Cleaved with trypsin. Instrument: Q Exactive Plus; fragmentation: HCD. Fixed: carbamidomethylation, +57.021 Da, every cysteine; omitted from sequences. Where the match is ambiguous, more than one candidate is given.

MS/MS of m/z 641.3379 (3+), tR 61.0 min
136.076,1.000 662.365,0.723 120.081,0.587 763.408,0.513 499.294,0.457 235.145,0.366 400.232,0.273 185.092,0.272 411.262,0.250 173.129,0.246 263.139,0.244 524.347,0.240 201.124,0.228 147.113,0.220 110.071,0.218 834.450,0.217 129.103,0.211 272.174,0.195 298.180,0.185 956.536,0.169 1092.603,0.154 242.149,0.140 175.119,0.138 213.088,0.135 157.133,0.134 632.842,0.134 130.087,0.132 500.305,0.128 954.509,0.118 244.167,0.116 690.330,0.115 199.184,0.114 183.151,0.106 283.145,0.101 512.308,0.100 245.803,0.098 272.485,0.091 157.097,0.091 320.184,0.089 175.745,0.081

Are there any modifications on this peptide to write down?
The answer is no.

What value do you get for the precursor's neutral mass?
The neutral mass is 1920.992 Da, from (m/z − 1.00728) × 3.

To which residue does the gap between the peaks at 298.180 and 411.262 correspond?
Gap: 113.082 | Match: leucine or isoleucine (L/I) | Residue mass: 113.084

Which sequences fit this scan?
PSLLITDSFNATYVQPR
P(correct): 99%
Could also be: nothing close

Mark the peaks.
- imm F, 120.081
- imm Y, 136.076
- a2, 157.097
- int. SL-CO, 173.129
- y1, 175.119
- b2, 185.092
- int. SL, 201.124
- int. YV-CO, 235.145
- int. YV, 263.139
- y2, 272.174
- b3, 298.180
- y3, 400.232
- b4, 411.262
- y4, 499.294
- b5, 524.347
- y5, 662.365
- y6, 763.408
- y7, 834.450

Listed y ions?
y1, y2, y3, y4, y5, y6 and y7.